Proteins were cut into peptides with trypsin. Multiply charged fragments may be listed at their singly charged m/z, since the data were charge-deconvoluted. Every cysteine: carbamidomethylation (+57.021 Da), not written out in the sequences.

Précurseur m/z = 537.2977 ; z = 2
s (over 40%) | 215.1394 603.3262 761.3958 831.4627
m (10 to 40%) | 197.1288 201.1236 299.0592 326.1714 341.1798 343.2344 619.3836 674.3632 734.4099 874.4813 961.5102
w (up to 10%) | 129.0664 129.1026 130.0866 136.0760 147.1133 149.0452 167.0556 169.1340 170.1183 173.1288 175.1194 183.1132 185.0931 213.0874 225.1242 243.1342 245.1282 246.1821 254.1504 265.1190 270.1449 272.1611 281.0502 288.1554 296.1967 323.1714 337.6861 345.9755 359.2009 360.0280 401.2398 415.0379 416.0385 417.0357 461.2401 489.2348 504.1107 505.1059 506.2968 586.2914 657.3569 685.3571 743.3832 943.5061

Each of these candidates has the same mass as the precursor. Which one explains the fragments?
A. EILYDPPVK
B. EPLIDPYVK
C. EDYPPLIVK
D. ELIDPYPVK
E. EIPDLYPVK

Final answer: E, EIPDLYPVK. Ion types: b and y; matched: 5 for A, 4 for B, 2 for C, 6 for D and 8 for E.

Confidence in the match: 99%
Assigned peaks: 147.1133 y1; 246.1821 y2; 343.2344 y3; 506.2968 y4; 619.3836 y5; 734.4099 y6; 831.4627 y7; 243.1342 b2; 129.1026 y1-H2O; 130.0866 y1-NH3; 225.1242 b2-H2O; 215.1394 a2; 169.1340 PV-CO internal; 185.0931 PD-CO internal; 197.1288 PV internal; 213.0874 PD internal; 326.1714 IPD internal; 489.2348 PDLY internal; 586.2914 PDLYP internal; 685.3571 PDLYPV internal; 136.0760 imm Y